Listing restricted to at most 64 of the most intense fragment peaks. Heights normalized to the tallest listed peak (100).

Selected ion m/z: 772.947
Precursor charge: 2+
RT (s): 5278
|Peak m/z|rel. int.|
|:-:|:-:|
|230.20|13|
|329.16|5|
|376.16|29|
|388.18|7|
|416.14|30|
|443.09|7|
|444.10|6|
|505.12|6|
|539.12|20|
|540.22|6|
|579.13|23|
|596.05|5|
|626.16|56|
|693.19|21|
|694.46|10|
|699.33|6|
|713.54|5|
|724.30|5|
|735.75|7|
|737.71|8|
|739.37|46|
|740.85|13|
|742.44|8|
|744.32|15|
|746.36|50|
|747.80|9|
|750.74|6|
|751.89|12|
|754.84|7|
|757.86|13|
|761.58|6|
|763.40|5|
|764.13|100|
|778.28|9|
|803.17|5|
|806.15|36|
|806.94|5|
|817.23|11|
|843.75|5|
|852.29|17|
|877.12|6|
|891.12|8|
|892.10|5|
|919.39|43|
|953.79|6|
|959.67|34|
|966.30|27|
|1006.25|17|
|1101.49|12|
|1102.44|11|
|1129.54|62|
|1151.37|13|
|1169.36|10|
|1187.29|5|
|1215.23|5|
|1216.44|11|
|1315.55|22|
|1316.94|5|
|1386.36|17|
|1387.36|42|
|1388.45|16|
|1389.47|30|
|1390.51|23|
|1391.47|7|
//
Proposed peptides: {"(+229.16)-WYNLLSYK(+229.16)": "99%"}
PTMs: a TMT 6/10/11-plex tag on the N-terminus and a TMT 6/10/11-plex tag on K8
Formula: C70[13C]8H115N13[15N]2O17
Intensity explained: 52%
Backbone bonds with an ion: 7 of 7
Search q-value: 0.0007
Organism: Mus musculus
Measured neutral mass: 1543.879 Da
Matched peaks:
  376.16 y1
  388.18 a1
  416.14 b1
  539.12 y2
  540.22 y2 M+1
  579.13 b2
  626.16 y3
  693.19 b3
  739.37 y4
  764.13 precursor-18^2
  778.28 a4
  806.15 b4
  852.29 y5
  919.39 b5
  966.30 y6
  1006.25 b6
  1129.54 y7
  1151.37 b7-18
  1169.36 b7

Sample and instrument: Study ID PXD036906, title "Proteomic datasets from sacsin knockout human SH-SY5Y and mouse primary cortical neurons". The sample was sourced from Mus musculus. Digestion enzyme: trypsin. MS/MS fragmentation: CID. Expect fragment mass errors of up to 0.5 m/z.